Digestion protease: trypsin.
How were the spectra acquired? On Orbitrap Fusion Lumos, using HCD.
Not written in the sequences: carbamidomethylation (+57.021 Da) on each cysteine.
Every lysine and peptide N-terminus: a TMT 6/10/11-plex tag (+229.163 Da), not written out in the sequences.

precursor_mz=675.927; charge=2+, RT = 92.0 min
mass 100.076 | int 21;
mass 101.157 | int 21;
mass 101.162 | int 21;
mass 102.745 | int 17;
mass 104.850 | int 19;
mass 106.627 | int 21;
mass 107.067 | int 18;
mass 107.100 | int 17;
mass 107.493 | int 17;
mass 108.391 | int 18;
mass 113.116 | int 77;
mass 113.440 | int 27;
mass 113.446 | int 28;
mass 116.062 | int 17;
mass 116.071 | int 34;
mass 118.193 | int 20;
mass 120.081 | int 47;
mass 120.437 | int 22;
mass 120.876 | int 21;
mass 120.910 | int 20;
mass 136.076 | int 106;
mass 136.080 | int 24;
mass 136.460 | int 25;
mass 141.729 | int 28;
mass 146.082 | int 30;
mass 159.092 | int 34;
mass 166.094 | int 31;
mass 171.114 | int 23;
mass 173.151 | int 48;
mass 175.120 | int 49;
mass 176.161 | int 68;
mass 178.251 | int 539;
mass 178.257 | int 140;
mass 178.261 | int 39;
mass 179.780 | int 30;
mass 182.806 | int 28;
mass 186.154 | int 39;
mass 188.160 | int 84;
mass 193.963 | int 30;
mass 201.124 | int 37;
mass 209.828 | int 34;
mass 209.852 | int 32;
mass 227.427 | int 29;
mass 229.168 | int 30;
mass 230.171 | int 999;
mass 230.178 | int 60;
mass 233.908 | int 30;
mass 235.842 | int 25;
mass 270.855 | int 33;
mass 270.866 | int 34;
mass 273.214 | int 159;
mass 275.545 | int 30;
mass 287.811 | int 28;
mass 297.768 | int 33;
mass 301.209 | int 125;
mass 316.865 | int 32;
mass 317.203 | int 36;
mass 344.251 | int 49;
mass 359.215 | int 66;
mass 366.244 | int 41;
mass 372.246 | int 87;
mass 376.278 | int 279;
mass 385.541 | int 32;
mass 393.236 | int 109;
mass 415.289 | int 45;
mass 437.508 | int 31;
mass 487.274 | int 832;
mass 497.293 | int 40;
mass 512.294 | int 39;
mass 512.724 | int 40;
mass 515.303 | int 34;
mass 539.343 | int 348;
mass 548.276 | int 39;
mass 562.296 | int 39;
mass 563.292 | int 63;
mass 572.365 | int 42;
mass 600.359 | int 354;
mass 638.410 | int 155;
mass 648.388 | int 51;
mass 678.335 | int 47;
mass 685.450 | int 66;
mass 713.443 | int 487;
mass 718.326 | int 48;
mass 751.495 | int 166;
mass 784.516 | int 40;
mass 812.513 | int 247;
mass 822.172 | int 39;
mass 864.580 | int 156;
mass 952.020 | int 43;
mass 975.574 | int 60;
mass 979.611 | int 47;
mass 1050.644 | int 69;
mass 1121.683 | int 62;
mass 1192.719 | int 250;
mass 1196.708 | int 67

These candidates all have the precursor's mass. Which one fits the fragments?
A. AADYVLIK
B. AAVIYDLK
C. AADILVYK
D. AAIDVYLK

Best fit: C

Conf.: 99%
Fragment assignments:
mz,ion
136.076,imm Y
230.171,intact tag
273.214,a1
301.209,b1
344.251,a2
372.246,b2
376.278,y1
487.274,b3
539.343,y2
572.365,a4
600.359,b4
638.410,y3
685.450,a5
713.443,b5
751.495,y4
784.516,a6
812.513,b6
864.580,y5
975.574,b7
979.611,y6
1050.644,y7